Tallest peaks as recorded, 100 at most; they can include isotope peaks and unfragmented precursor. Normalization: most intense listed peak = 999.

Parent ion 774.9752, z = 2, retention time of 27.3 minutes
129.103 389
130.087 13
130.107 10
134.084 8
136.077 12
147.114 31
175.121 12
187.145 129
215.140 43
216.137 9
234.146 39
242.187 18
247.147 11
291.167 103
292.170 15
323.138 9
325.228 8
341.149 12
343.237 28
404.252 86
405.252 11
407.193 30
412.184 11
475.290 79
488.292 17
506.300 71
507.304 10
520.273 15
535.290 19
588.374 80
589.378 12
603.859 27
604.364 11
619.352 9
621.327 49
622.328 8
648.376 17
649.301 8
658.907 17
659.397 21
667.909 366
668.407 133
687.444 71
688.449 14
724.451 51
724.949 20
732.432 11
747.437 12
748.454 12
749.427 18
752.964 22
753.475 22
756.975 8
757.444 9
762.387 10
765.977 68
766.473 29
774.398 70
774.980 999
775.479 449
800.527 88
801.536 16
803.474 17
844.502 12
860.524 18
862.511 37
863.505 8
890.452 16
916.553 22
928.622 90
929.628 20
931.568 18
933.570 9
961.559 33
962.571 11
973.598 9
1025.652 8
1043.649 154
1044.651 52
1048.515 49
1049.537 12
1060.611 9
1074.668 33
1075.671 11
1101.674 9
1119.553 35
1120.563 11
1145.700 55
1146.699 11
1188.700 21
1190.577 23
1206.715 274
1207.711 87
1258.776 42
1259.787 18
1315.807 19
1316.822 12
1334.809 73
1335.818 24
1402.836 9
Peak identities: [(147.114, "y(1) +K"), (234.146, "y(2) +S"), (291.167, "y(3) +G"), (404.252, "y(4) +L"), (475.290, "y(5) +A"), (588.374, "y(6) +L"), (687.444, "y(7) +V"), (800.527, "y(8) +L"), (928.622, "y(9) +K"), (1043.649, "y(10) +D"), (1206.715, "y(11) +Y"), (603.859, "y(11)^2+"), (1334.809, "y(12) +K"), (667.909, "y(12)^2+"), (724.451, "y(13)^2+ +L"), (215.140, "b(2) +TL"), (343.237, "b(3) +K"), (506.300, "b(4) +Y"), (621.327, "b(5) +D"), (749.427, "b(6) +K"), (862.511, "b(7) +L"), (1074.668, "b(9) +VL"), (1145.700, "b(10) +A"), (1258.776, "b(11) +L"), (1315.807, "b(12) +G"), (1402.836, "b(13) +S"), (129.103, "y(1)-18"), (130.087, "y(1)-17"), (216.137, "y(2)-18"), (1188.700, "y(11)-18"), (658.907, "y(12)-18^2+"), (659.397, "y(12)-17^2+"), (325.228, "b(3)-18"), (488.292, "b(4)-18"), (844.502, "b(7)-18"), (187.145, "a(2)"), (765.977, "p-18^2+"), (774.980, "p^2+"), (242.187, "int LK"), (405.252, "int LKY"), (407.193, "int KYD"), (535.290, "int KYDK"), (136.077, "Y immonium"), (130.107, "y(1)-18 13C"), (292.170, "y(3) 13C"), (507.304, "b(4) 13C"), (589.378, "y(6) 13C"), (604.364, "y(11)^2+ 13C"), (622.328, "b(5) 13C"), (668.407, "y(12)^2+ 13C"), (688.449, "y(7) 13C"), (724.949, "y(13)^2+ 13C"), (766.473, "p-18^2+ 13C"), (775.479, "p^2+ 13C"), (801.536, "y(8) 13C"), (929.628, "y(9) 13C"), (1044.651, "y(10) 13C"), (1075.671, "b(9) 13C"), (1146.699, "b(10) 13C"), (1207.711, "y(11) 13C"), (1259.787, "b(11) 13C"), (1316.822, "b(12) 13C"), (1335.818, "y(12) 13C")]
Shortlist:
#1 TLKYDKLVLALGSK 99%
Modifications: none; Theoretical neutral mass: 1547.9287 Da; Intensity explained: 89%; Bond coverage: 13 of 13; Protein: Pyridine nucleotide-disulfide oxidoreductase (DVU_3212, Q726E1); Measured neutral mass: 1547.936 Da; Residues whose order the peaks leave open: none
Probable second peptide in the scan: EASAAASAQLEDMVR/2 at m/z 774.87, with y(1) 175.121, y(5) 649.301, y(6) 762.387, y(9) 1048.515, y(10) 1119.553

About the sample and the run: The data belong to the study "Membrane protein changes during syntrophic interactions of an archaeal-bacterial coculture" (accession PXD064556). The study covers Nitratidesulfovibrio vulgaris str. Hildenborough and Methanococcus maripaludis S2. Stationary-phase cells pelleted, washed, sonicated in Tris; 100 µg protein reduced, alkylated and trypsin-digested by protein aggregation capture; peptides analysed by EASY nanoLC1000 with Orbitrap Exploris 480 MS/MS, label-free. Recorded for this sample: material: whole cells; medium: CCMA medium, anaerobic, 37 °C; time: stationary phase. The peptides come from proteins digested with trypsin. The fragmentation method was HCD, and the measurements were made on Orbitrap Exploris 480.